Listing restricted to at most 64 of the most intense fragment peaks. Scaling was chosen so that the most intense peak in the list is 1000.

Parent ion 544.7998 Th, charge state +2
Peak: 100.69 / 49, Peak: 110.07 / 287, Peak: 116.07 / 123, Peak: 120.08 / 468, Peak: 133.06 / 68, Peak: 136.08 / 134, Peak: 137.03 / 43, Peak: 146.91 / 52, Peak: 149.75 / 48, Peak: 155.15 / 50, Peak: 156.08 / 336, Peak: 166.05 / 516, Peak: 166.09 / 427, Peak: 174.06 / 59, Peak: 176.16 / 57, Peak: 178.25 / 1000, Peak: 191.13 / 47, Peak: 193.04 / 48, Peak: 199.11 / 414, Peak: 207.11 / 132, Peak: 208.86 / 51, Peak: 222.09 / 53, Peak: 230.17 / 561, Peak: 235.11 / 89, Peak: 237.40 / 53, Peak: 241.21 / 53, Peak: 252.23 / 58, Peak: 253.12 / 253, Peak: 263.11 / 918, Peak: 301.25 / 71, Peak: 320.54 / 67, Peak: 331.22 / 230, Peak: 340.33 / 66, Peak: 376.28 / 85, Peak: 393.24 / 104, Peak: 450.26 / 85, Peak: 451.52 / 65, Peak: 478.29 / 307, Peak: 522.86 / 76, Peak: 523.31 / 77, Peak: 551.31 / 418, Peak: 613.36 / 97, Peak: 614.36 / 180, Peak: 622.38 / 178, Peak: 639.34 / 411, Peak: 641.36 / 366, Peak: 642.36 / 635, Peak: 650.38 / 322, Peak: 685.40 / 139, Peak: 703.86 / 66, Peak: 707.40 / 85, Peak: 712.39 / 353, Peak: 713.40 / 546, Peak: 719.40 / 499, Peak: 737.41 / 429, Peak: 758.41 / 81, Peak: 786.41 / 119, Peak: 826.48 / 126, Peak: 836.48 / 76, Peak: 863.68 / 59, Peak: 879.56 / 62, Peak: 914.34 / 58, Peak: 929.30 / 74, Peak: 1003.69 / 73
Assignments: 166.09 is y1; 253.12 is y2; 639.34 is y6; 393.24 is b1; 450.26 is b2; 551.31 is b3; 650.38 is b4; 737.41 is b5; 836.48 is b6; 235.11 is y2-18; 719.40 is b5-18; 523.31 is a3; 622.38 is a4; 120.08 is immonium F; 136.08 is immonium Y; 230.17 is intact tag
Assignment: (tmt)-YGTVSVSF, high
Share of listed intensity explained: 34%; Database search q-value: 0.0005; Protein match: TyrR-like helix-turn-helix domain-containing protein (Dhaf_2714, B8FWC8); Observed mass: 1087.585 Da; Peptide ends: one end was not made by the enzyme; Residues the ladder does not order: none

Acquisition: The sample originates from Desulfitobacterium hafniense DCB-2. Conditions of this sample: strain: DCB-2; material: cells; extract: OFF-Gel peptide fraction; fraction: 04. The protease here was trypsin. Which instrument and fragmentation? Orbitrap Fusion Lumos and HCD.